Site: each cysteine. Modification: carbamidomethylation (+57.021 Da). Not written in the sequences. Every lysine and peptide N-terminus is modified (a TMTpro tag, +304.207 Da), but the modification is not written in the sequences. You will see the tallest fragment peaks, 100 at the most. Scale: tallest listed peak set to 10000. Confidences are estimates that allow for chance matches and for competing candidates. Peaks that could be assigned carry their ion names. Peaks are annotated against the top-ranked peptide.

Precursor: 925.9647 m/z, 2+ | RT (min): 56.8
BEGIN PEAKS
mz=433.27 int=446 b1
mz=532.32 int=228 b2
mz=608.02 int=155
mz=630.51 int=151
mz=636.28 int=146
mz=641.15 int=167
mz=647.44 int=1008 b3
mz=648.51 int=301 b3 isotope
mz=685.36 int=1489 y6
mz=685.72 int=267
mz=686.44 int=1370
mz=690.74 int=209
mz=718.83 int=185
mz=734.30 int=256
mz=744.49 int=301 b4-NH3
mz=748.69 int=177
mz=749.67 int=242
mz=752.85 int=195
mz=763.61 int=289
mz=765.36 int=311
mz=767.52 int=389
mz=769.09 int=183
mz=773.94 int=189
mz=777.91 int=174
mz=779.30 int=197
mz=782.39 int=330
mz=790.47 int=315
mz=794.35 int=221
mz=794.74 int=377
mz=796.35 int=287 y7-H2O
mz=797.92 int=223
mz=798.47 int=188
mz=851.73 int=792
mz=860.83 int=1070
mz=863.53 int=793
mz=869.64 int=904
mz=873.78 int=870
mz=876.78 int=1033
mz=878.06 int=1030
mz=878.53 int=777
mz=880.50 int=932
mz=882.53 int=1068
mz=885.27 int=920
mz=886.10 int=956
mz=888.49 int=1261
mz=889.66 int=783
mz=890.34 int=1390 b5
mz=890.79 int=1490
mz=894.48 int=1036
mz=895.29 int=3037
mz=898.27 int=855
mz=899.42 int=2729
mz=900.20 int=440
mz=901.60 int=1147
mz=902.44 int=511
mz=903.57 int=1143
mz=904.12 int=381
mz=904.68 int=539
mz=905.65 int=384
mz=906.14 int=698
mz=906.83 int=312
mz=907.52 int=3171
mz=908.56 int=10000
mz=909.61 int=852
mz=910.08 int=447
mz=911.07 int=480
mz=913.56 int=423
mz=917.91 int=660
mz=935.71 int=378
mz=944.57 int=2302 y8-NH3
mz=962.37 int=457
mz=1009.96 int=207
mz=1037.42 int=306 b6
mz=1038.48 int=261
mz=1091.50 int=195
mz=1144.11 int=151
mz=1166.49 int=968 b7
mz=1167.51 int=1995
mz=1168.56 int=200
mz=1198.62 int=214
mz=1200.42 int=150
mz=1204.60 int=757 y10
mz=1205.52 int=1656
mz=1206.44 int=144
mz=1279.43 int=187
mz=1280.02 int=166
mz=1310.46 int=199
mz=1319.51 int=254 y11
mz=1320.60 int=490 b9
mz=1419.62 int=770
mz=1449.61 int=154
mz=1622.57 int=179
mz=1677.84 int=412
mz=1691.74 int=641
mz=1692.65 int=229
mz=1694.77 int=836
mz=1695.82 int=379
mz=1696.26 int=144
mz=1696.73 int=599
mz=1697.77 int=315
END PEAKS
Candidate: QVDNEFEPGQVER (strong, 90%)
Precursor mass error: +0.9 ppm; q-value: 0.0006; From protein: Cytoskeleton protein RodZ-like C-terminal domain-containing protein (KY5_5879, A0A291QHA2); Protein positions: 280-292; Species: Streptomyces formicae; Observed mass: 1849.915 Da; Residues the ladder does not order: N4-E5, P8-G9, Q10-R13

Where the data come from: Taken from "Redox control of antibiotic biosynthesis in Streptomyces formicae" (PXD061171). Source species: Streptomyces formicae. The sample: material: whole-cell biomass; medium: SFM agar; time: 5 days growth. The protease here was trypsin. Run on Orbitrap Eclipse, fragmented with CID. The fragment scans are low resolution (about ±0.5 m/z).